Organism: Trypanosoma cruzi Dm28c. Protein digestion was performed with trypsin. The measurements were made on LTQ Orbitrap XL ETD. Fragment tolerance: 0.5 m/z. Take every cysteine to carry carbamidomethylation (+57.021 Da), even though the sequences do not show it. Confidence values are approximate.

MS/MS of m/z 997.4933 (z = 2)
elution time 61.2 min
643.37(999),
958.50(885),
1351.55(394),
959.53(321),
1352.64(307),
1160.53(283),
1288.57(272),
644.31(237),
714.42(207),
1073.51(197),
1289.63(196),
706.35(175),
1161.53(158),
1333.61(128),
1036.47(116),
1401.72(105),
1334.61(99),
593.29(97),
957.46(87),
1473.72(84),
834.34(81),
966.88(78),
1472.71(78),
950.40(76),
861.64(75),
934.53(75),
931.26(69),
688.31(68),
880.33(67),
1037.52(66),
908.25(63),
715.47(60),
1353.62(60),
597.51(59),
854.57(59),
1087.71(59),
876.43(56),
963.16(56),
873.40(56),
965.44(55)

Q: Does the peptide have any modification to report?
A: No modification to report.

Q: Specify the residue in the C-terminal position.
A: R = arginine.

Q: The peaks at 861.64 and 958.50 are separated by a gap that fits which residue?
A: The separation is 96.86, consistent with proline (P) at residue mass 97.05.

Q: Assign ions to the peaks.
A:
ion	m/z
y6	643.37
y7	714.42
y8	861.64
y9	958.50
y10	1073.51
y11	1160.53
y12	1288.57
y13	1401.72
y14	1472.71
b5	593.29
b6	706.35
b7	834.34
b9	1036.47
b12	1351.55
b6-H2O	688.31
b12-H2O	1333.61
y6 M+1	644.31
y7 M+1	715.47
y9 M+1	959.53
b9 M+1	1037.52
y11 M+1	1161.53
y12 M+1	1289.63
b12 M+1	1352.64
y14 M+1	1473.72

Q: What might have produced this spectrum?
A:
#1 CTFLAIQSDPFAPGSQVR	0.99